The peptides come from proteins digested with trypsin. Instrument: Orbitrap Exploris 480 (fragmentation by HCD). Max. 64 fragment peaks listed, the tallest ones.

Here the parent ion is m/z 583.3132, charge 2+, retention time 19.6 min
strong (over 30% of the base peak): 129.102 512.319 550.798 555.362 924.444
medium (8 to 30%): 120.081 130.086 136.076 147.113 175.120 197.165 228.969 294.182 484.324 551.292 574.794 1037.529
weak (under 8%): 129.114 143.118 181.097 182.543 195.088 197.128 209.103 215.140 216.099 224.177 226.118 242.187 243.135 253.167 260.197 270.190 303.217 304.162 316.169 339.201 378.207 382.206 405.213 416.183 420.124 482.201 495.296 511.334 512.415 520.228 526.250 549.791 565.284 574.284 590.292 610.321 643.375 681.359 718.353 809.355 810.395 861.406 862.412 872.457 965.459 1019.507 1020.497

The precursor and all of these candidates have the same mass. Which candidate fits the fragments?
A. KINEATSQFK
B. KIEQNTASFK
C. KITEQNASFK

It is A, KINEATSQFK. Matches (b and y ions) = 9 for A, 7 for B and 7 for C.

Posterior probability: 0.99
Annotation:
120.081,Imm-F
129.102,y(1)-H2O
130.086,y(1)-NH3
147.113,y(1)
224.177,b(2)-H2O
242.187,b(2)
294.182,y(2)
339.201,b(3)-NH3
405.213,y(3)-NH3
610.321,y(5)
681.359,y(6)
810.395,y(7)
872.457,b(8)
924.444,y(8)
1020.497,y(9)-NH3
1037.529,y(9)